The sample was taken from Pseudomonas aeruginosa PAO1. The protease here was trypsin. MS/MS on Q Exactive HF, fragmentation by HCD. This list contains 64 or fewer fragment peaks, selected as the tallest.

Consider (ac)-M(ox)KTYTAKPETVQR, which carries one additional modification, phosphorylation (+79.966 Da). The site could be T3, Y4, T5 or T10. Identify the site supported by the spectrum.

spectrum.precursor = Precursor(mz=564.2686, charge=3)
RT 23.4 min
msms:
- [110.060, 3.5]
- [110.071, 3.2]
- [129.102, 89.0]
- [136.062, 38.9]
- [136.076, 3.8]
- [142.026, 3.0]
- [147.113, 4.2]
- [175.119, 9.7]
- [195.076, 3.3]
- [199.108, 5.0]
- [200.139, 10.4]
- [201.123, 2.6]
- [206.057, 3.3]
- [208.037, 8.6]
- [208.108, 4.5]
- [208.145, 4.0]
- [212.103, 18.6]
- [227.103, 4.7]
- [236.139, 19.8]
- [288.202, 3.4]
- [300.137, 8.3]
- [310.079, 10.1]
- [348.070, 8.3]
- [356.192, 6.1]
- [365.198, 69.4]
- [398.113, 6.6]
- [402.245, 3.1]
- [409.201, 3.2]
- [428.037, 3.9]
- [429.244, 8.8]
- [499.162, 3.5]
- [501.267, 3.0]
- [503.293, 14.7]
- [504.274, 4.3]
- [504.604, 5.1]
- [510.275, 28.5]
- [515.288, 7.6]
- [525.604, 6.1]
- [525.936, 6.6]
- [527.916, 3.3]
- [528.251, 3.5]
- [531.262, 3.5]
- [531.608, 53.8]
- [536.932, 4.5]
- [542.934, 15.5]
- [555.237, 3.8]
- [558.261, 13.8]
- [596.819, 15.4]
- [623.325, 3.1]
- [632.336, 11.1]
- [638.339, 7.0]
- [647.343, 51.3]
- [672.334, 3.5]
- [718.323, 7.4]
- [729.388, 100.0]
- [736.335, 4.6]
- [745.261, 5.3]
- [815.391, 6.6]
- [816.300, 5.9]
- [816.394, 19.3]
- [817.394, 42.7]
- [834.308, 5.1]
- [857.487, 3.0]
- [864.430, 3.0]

It sits on T3: (ac)-M(ox)KT(ph)YTAKPETVQR. A fit to b3 at 499.162 and y10²⁺ at 596.819 is obtained with T3 and not with Y4. Ion evidence (b3 at 499.162, y9²⁺ at 515.288 and y10²⁺ at 596.819) fits T3, not T5. On the basis of y6²⁺ at 365.198, y10²⁺ at 596.819 and y6 at 729.388, the site that fits is T3, not T10.

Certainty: confident, 99%
Peak assignments:
immonium Y	136.076
y1	175.119
internal PE-CO	199.108
internal AK	200.139
internal TV	201.123
internal PE	227.103
b2-H2O	300.137
y6-H2O²⁺	356.192
y6²⁺	365.198
y3	402.245
y7²⁺	429.244
b3	499.162
y4	503.293
y9²⁺	515.288
precursor-H3PO4³⁺	531.608
precursor-CH4SO³⁺	542.934
precursor-H2O³⁺	558.261
y10²⁺	596.819
y5	632.336
y11-H3PO4²⁺	638.339
y6	729.388
b6-H3PO4	736.335
b5-H2O	745.261
b6-H2O	816.300
b6	834.308
y7	857.487
b7-H3PO4	864.430